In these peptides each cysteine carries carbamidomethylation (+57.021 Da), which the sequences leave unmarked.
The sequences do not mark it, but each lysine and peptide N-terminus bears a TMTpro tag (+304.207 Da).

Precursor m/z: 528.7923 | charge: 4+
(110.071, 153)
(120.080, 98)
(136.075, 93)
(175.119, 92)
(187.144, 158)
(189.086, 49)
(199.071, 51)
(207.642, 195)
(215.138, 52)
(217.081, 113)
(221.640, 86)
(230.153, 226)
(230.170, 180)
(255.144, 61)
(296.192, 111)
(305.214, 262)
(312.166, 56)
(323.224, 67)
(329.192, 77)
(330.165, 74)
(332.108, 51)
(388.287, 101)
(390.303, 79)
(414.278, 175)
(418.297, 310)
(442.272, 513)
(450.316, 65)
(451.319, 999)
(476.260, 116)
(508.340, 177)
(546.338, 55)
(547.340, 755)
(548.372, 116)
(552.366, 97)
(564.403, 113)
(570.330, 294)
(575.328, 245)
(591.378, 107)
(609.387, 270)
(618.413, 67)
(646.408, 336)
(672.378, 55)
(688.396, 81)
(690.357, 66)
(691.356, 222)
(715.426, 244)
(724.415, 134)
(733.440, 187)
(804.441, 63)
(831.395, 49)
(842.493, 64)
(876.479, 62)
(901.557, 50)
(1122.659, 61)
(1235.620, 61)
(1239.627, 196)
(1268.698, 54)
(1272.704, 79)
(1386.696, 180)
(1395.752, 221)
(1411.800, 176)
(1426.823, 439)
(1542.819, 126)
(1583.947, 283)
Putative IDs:
1. HQFGTDKDVFGPR, 0.99
Mods: only the fixed ones
Molecular formula: C83[13C]14H148N22[15N]4O26
Calculated monoisotopic mass: 2111.1409 Da
Matched intensity: 26%
Backbone bonds with an ion: 9 of 12
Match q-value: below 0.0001
Protein: SR-related and CTD-associated factor 4 (Scaf4, Q7TSH6)
Location: 75-87
Residues whose order the peaks leave open: G4-D6, G11-P12
Interpreted peaks:
110.071 imm. H
120.080 imm. F
175.119 y1
221.640 b1++
255.144 y2-NH3
305.214 intact tag
312.166 y3-NH3
329.192 y3
414.278 a1
442.272 b1
476.260 y4
570.330 b2
575.328 y5
690.357 y6
1122.659 y7
1395.752 y10
1542.819 y11

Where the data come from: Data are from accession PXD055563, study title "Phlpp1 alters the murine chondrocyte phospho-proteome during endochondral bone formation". Organism(s): Mus musculus. The study asks whether the phosphatases Phlpp1 and Phlpp2 regulate endochondral ossification and how their loss changes chondrocyte signaling. Chondrocytes from wild type, Phlpp1-/-, Phlpp2-/- and Phlpp1/2 double knockout mice were profiled by TMTpro-multiplexed total and phospho-proteomics, alongside transcriptomics. Experimental condition: material: chondrocytes; extract: total protein (unenriched); fraction: 09. Digestion protease: trypsin. The instrument was Orbitrap Fusion Lumos.